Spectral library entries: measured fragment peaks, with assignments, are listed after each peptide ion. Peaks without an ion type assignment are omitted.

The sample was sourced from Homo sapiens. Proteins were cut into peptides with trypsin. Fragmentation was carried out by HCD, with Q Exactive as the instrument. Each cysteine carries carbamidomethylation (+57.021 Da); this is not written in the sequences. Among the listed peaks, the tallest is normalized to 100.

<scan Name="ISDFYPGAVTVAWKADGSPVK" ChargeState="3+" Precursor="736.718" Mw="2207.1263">
<ions>
<peak mz="159.091" intensity="61" annotation="Imm-W"/>
<peak mz="173.127" intensity="47" annotation="a2"/>
<peak mz="183.112" intensity="28" annotation="b2-H2O"/>
<peak mz="201.124" intensity="52" annotation="b2"/>
<peak mz="226.117" intensity="82" annotation="internal PGA"/>
<peak mz="228.133" intensity="37" annotation="internal GAV"/>
<peak mz="298.140" intensity="32" annotation="b3-H2O"/>
<peak mz="316.149" intensity="60" annotation="b3"/>
<peak mz="325.186" intensity="44" annotation="internal PGAV"/>
<peak mz="343.233" intensity="26" annotation="y3"/>
<peak mz="350.131" intensity="51" annotation="internal SDF"/>
<peak mz="426.233" intensity="27" annotation="internal PGAVT"/>
<peak mz="487.286" intensity="53" annotation="y5"/>
<peak mz="673.348" intensity="46" annotation="y7"/>
<peak mz="791.930" intensity="93" annotation="y16++"/>
<peak mz="792.434" intensity="100" annotation="y16++ M+1"/>
<peak mz="801.441" intensity="45" annotation="y8"/>
<peak mz="987.526" intensity="93" annotation="y9"/>
<peak mz="1058.562" intensity="87" annotation="y10"/>
<peak mz="1258.683" intensity="55" annotation="y12"/>
<peak mz="1582.853" intensity="44" annotation="y16"/>
</ions>
</scan>
Certainty: 99%

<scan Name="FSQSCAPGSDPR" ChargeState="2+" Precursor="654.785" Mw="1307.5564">
<ions>
<peak mz="101.071" intensity="8" annotation="Imm-Q"/>
<peak mz="120.081" intensity="11" annotation="Imm-F"/>
<peak mz="175.119" intensity="11" annotation="y1"/>
<peak mz="207.113" intensity="6" annotation="a2"/>
<peak mz="216.098" intensity="4" annotation="internal SQ"/>
<peak mz="235.107" intensity="3" annotation="b2"/>
<peak mz="255.145" intensity="3" annotation="y2-NH3"/>
<peak mz="272.172" intensity="100" annotation="y2"/>
<peak mz="345.154" intensity="3" annotation="b3-H2O"/>
<peak mz="357.139" intensity="7" annotation="internal PGSD"/>
<peak mz="531.245" intensity="4" annotation="y5"/>
<peak mz="628.304" intensity="23" annotation="y6"/>
<peak mz="699.338" intensity="7" annotation="y7"/>
<peak mz="859.367" intensity="4" annotation="y8"/>
<peak mz="946.393" intensity="9" annotation="y9"/>
</ions>
</scan>
Certainty: 99%

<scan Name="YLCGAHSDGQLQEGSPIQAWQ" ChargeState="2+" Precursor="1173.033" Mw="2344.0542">
<ions>
<peak mz="316.127" intensity="50" annotation="y2-NH3"/>
<peak mz="333.154" intensity="76" annotation="y2"/>
<peak mz="339.200" intensity="74" annotation="internal PIQ"/>
<peak mz="410.241" intensity="57" annotation="internal PIQA"/>
<peak mz="702.297" intensity="36" annotation="b6"/>
<peak mz="742.381" intensity="50" annotation="y6"/>
<peak mz="789.335" intensity="44" annotation="b7"/>
<peak mz="904.357" intensity="37" annotation="b8"/>
<peak mz="1089.442" intensity="100" annotation="b10"/>
<peak mz="1202.516" intensity="73" annotation="b11"/>
<peak mz="1330.564" intensity="74" annotation="b12"/>
<peak mz="1459.629" intensity="49" annotation="b13"/>
<peak mz="1516.666" intensity="45" annotation="b14"/>
<peak mz="1585.656" intensity="84" annotation="b15-H2O"/>
<peak mz="1603.672" intensity="93" annotation="b15"/>
</ions>
</scan>
Certainty: 99%

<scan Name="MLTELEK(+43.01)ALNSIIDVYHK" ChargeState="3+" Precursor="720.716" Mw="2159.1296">
<ions>
<peak mz="197.127" intensity="7" annotation="internal LT-H2O"/>
<peak mz="203.101" intensity="11" annotation="internal TE-CO"/>
<peak mz="215.138" intensity="10" annotation="internal LT"/>
<peak mz="217.136" intensity="100" annotation="a2"/>
<peak mz="228.133" intensity="5" annotation="internal LN"/>
<peak mz="231.097" intensity="26" annotation="internal TE"/>
<peak mz="243.131" intensity="8" annotation="internal EL"/>
<peak mz="245.131" intensity="27" annotation="b2"/>
<peak mz="266.160" intensity="19" annotation="y2-H2O"/>
<peak mz="284.171" intensity="35" annotation="y2"/>
<peak mz="301.126" intensity="16" annotation="internal YH"/>
<peak mz="315.165" intensity="6" annotation="internal LNS"/>
<peak mz="326.170" intensity="9" annotation="internal LTE-H2O"/>
<peak mz="328.165" intensity="8" annotation="b3-H2O"/>
<peak mz="344.179" intensity="15" annotation="internal LTE"/>
<peak mz="346.178" intensity="11" annotation="b3"/>
<peak mz="400.196" intensity="4" annotation="internal VYH"/>
<peak mz="414.234" intensity="4" annotation="internal LEK(+43.01)"/>
<peak mz="429.226" intensity="6" annotation="y3-H2O"/>
<peak mz="447.233" intensity="31" annotation="y3"/>
<peak mz="457.212" intensity="5" annotation="b4-H2O"/>
<peak mz="473.224" intensity="10" annotation="internal TELE"/>
<peak mz="475.222" intensity="8" annotation="b4"/>
<peak mz="485.270" intensity="5" annotation="internal LEK(+43.01)A"/>
<peak mz="546.303" intensity="23" annotation="y4"/>
<peak mz="588.307" intensity="5" annotation="b5"/>
<peak mz="643.324" intensity="5" annotation="y5-H2O"/>
<peak mz="661.327" intensity="39" annotation="y5"/>
<peak mz="699.334" intensity="6" annotation="b6-H2O"/>
<peak mz="717.349" intensity="7" annotation="b6"/>
<peak mz="756.405" intensity="8" annotation="y6-H2O"/>
<peak mz="774.411" intensity="61" annotation="y6"/>
<peak mz="887.493" intensity="24" annotation="y7"/>
<peak mz="941.468" intensity="5" annotation="b8-H2O"/>
<peak mz="942.466" intensity="8" annotation="b8-NH3"/>
<peak mz="974.528" intensity="32" annotation="y8"/>
<peak mz="1070.554" intensity="4" annotation="y9-H2O"/>
<peak mz="1071.539" intensity="11" annotation="y9-NH3"/>
<peak mz="1072.556" intensity="7" annotation="b9"/>
<peak mz="1088.572" intensity="37" annotation="y9"/>
<peak mz="1184.630" intensity="6" annotation="y10-NH3"/>
<peak mz="1201.653" intensity="20" annotation="y10"/>
<peak mz="1255.668" intensity="8" annotation="y11-NH3"/>
<peak mz="1272.680" intensity="20" annotation="y11"/>
<peak mz="1426.768" intensity="5" annotation="y12-NH3"/>
</ions>
</scan>
Certainty: 90%